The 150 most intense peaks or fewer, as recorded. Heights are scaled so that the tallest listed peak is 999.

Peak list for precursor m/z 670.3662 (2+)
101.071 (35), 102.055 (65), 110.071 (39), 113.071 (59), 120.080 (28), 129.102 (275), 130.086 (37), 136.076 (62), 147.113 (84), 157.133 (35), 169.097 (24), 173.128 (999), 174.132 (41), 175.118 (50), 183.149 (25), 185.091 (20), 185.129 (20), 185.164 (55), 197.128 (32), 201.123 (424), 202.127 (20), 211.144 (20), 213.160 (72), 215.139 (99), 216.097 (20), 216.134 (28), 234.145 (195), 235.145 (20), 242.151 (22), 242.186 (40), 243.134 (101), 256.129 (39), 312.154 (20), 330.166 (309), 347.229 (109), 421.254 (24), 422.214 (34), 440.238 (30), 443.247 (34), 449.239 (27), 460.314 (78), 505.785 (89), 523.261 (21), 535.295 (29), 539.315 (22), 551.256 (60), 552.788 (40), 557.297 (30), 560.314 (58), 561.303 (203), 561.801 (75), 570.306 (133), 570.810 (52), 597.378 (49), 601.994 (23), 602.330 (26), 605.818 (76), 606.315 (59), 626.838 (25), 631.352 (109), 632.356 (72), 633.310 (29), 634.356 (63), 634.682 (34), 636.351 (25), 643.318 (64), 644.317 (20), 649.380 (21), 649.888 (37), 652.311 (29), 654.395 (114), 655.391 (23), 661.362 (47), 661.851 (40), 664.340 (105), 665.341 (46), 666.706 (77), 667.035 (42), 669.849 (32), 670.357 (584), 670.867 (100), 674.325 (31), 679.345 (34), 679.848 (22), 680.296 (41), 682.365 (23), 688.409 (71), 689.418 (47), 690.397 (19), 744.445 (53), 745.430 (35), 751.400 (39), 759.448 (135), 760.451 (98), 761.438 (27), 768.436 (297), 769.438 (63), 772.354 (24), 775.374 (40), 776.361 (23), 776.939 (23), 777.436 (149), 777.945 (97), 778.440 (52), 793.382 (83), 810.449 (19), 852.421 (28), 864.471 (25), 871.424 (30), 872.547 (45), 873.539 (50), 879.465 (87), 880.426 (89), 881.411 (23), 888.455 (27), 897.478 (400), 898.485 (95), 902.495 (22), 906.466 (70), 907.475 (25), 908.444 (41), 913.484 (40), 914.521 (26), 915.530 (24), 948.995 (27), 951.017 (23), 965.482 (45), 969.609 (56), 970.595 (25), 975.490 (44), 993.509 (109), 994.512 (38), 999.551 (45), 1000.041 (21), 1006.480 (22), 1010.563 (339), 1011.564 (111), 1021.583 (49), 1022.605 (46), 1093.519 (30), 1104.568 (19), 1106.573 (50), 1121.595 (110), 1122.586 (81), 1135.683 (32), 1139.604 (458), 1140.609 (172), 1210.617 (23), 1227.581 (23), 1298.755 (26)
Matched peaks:
147.113 → y1+
234.145 → y2+
347.229 → y3+
460.314 → y4+
597.378 → y5+
654.395 → y6+
768.436 → y7+
897.478 → y8+
449.239 → y8++
1010.563 → y9+
505.785 → y9++
1139.604 → y10+
570.306 → y10++
201.123 → b2+
330.166 → b3+
443.247 → b4+
993.509 → b9+
129.102 → y1-H2O+
130.086 → y1-NH3+
216.134 → y2-H2O+
879.465 → y8-H2O+
440.238 → y8-H2O++
1121.595 → y10-H2O+
561.303 → y10-H2O++
312.154 → b3-H2O+
975.490 → b9-H2O+
173.128 → a2+
661.362 → p-H2O++
661.851 → p-NH3++
215.139 → int IE-CO
243.134 → int IE
421.254 → int GHLL
422.214 → int NGHL
102.055 → imm(E)
110.071 → imm(H)
174.132 → a2+ 13C
202.127 → b2+ 13C
561.801 → y10-H2O++ 13C
570.810 → y10++ 13C
769.438 → y7+ 13C
898.485 → y8+ 13C
994.512 → b9+ 13C
1011.564 → y9+ 13C
1140.609 → y10+ 13C
Rank 1: SIELENGHLLSK
Confidence: 0.99
PTMs: none
Bond coverage: 10 of 11
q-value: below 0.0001
From protein: 6-carboxy-5,6,7,8-tetrahydropterin synthase (Amuc_2146, B2UPS6)
Protein positions: 8-19
Protein's organism: Akkermansia muciniphila
Precursor neutral mass: 1338.718 Da
Probably mixed in: KKTGQSNGLLYEFPGGKVEPGENAR [z=4] - y1+ 175.118, y6+ 643.318, y7+ 772.354, y8+ 871.424, y12+ 1210.617

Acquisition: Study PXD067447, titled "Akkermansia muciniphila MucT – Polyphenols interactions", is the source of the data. Organism(s): Akkermansia muciniphila ATCC BAA-835. Experimental condition: strain: MucT (ATCC BAA-835); material: cells; medium: basal medium; treatment: vehicle control; time: 12 h. The proteins were cleaved with trypsin. The spectra come from Orbitrap Exploris 480, and fragmentation was by HCD.